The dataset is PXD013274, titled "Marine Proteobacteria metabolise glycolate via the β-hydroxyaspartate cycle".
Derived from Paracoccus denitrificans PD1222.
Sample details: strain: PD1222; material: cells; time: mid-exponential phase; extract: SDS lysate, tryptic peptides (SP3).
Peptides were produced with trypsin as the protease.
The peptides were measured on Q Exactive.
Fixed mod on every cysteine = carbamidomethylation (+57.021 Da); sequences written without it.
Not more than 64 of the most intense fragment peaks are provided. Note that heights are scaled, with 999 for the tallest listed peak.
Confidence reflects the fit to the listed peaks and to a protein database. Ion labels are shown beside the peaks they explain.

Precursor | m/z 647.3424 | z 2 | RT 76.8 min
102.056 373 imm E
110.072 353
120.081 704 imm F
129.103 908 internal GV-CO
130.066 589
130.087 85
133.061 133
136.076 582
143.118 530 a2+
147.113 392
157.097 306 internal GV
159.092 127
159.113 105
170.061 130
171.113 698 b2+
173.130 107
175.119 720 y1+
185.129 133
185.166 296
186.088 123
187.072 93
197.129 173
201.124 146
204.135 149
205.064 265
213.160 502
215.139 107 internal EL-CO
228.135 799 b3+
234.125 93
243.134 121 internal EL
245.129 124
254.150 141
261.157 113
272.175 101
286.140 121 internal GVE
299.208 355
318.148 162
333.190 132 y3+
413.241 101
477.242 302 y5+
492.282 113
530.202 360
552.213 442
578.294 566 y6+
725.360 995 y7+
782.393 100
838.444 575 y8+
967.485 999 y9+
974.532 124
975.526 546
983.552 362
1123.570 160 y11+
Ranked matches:
1. GLGVELFTGSTGR [0.99]
Molecular formula: C56H92N16O19 | Mass error: -1.7 ppm | Matched intensity: 54% | Bond coverage: 9 of 12 | Source protein: HI0933 family protein (Pden_2768, A1B5Q8) | Location: 95-107